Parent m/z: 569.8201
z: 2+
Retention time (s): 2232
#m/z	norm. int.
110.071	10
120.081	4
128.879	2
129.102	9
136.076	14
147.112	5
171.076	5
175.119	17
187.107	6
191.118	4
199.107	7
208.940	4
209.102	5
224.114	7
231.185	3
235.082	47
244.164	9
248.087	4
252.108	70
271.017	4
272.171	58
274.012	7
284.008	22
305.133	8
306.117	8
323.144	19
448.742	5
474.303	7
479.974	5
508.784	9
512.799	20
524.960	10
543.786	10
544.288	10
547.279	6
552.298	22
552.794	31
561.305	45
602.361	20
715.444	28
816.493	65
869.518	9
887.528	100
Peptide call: NHATIQSIVR
Probability correct: 99%
Next best: none
Mods: none | Elemental formula: C48H83N17O15 | Precursor mass error: +0.2 ppm | Intensity explained: 64% | Backbone bonds with an ion: 7 of 9 | Observed mass: 1137.626 Da
Fragment annotation: 110.071 [imm. H] | 175.119 [y1] | 209.102 [internal-HA] | 224.114 [a2] | 235.082 [b2-NH3] | 252.108 [b2] | 305.133 [b3-H2O] | 306.117 [b3-NH3] | 323.144 [b3] | 474.303 [y4] | 512.799 [y9²⁺] | 561.305 [p-NH3²⁺] | 602.361 [y5] | 715.444 [y6] | 816.493 [y7] | 869.518 [y8-H2O] | 887.528 [y8]

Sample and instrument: Species: Homo sapiens. Note that fragmentation was by HCD.